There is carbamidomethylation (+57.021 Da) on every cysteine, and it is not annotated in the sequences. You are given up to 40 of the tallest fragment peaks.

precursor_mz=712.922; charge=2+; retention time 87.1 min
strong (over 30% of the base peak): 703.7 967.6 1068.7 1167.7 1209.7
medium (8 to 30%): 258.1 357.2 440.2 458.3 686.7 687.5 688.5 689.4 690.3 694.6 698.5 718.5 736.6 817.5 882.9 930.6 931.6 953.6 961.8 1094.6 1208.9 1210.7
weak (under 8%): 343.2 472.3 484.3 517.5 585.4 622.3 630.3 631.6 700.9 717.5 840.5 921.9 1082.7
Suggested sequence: TGVVTPTAILEPVK
Probability correct: 0.99
Elemental formula: C65H113N15O20
Calculated monoisotopic mass: 1423.8286 Da
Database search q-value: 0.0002
Fragment annotation:
258.1: b(3)
343.2: y(3)
357.2: b(4)
440.2: b(5)-H2O
458.3: b(5)
472.3: y(4)
484.3: y(9)^2+
585.4: y(5)
698.5: y(6)
703.7: precursor-H2O^2+
840.5: b(9)
953.6: b(10)
967.6: y(9)
1068.7: y(10)
1082.7: b(11)
1167.7: y(11)

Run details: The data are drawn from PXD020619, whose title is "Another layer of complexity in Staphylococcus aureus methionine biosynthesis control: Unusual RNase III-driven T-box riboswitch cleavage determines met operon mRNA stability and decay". The sample was taken from Staphylococcus aureus subsp. aureus str. Newman. Experimental condition: strain: Newman; material: cells; medium: chemically defined medium without methionine; treatment: methionine addition after methionine deprivation; dose: 10 mM methionine; time: 60 min after methionine addition; method: Orbitrap Elite, label-free. Protein digestion was performed with trypsin. The method of fragmentation was CID. Fragment m/z values are accurate only to about 0.5.